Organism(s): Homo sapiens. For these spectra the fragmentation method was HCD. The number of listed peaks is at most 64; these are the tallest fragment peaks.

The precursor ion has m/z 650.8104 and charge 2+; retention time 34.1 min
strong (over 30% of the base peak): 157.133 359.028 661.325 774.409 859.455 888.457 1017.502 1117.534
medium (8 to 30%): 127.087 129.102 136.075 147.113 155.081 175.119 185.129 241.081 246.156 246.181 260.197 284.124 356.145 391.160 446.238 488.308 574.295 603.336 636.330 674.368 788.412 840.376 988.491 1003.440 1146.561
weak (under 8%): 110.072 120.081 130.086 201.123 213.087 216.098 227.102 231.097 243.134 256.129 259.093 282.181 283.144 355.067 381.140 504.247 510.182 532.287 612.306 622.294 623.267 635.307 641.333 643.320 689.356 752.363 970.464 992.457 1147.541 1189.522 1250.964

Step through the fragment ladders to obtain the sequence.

With m/z 650.8104 and charge 2+, the precursor has a neutral mass of 1299.606 Da.

y fragments, read from the C-terminus, starting with one water and one proton (19.018):
y1 175.119: +156.101 = R
y2 246.156: +71.037 = A
y4 446.238: +200.082 = a gap consistent with A + E
y5 574.295: +128.057 = Q
y6 661.325: +87.030 = S
y7 774.409: +113.084 = L/I
y8 888.457: +114.048 = N
y9 1017.502: +129.045 = E
From the end of the y ladder to the whole peptide (MH+): 283.11 = a stretch that the mass alone does not identify

b ions, from the N-terminus, starting at a proton (1.007):
b2 155.081: +154.074 = a gap consistent with G + P
b3 284.124: +129.043 = E

Sequence with mass gaps: <gap 154.074>EENLSQ<gap 200.082>AR. Leu and Ile weigh the same, so both are written L.

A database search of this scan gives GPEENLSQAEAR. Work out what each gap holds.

The gap of 154.074 is GP, calculated 154.074.
The gap of 200.082 is AE, calculated 200.080.
Peptide mass: 1299.606 Da (calculated).

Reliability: 0.99
Fragment assignments: {"y6": 661.325, "y8": 888.457, "y7": 774.409, "y9": 1017.502, "y2": 246.156, "b2": 155.081, "y1": 175.119, "a2": 127.087, "y5": 574.295, "b3": 284.124, "int(PEE)": 356.145, "int(EE-H2O)": 241.081, "y4": 446.238, "int(PE)": 227.102, "int(EE-CO)": 231.097, "int(EE)": 259.093, "y11²⁺": 622.294, "b6-NH3": 623.267, "b5-NH3": 510.182, "y6-H2O": 643.320, "a3": 256.129, "int(LS)": 201.123, "int(SQ)": 216.098}